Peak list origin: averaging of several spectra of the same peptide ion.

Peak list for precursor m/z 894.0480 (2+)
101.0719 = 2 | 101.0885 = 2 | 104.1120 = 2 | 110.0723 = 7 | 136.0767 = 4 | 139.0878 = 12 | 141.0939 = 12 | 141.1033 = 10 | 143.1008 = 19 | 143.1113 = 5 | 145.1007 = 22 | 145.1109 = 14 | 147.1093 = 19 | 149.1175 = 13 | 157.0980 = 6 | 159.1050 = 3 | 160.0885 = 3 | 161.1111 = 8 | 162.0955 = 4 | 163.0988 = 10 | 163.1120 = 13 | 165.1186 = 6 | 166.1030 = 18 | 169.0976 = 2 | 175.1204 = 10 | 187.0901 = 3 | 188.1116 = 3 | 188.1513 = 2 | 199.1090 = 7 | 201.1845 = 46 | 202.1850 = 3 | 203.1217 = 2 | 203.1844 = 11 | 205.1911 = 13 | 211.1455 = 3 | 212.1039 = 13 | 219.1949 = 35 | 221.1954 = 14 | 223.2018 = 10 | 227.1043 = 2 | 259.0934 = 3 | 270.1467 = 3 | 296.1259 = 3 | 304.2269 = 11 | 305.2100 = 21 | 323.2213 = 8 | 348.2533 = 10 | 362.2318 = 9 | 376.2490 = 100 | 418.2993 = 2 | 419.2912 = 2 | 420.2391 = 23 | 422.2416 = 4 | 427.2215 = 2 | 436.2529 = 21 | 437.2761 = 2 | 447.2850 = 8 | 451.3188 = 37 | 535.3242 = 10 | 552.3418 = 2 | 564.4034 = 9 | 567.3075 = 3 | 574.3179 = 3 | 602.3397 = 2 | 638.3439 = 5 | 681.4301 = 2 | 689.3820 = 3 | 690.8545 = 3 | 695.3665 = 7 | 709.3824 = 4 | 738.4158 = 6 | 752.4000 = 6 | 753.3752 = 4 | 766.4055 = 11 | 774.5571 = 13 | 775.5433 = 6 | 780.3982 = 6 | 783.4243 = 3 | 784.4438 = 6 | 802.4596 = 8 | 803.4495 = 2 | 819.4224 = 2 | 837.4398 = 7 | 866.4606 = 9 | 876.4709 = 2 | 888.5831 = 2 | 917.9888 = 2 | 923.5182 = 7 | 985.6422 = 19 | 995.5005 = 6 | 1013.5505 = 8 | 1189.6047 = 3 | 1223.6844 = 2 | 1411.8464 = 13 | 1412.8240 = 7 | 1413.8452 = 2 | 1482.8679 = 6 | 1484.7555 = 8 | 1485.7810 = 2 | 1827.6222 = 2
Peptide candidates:
1. [+304.2054]-APESLPNPLLK[+304.2054] (confidence 0.99)
Modifications: an iTRAQ 8-plex tag on the N-terminus and an iTRAQ 8-plex tag on K11; Formula: C68[13C]14H139N19[15N]2O22; Calculated monoisotopic mass: 1786.0814 Da; Share of listed intensity explained: 30%; Bonds covered: 8 of 10; Order not shown by the fragments: P2-E3, P8-L9
Peak identities: 305.2100 (tag ion) | 348.2533 (a1) | 376.2490 (b1) | 422.2416 (LPNP internal) | 427.2215 (PESL internal) | 451.3188 (y1) | 535.3242 (PNPLL internal) | 564.4034 (y2) | 602.3397 (b3) | 689.3820 (b4) | 774.5571 (y4) | 784.4438 (b5-H2O) | 802.4596 (b5) | 803.4495 (b5 isotope) | 888.5831 (y5) | 985.6422 (y6) | 1013.5505 (b7) | 1223.6844 (b9) | 1411.8464 (y10)

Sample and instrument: This sample is of Escherichia coli origin. Fragmentation type: HCD.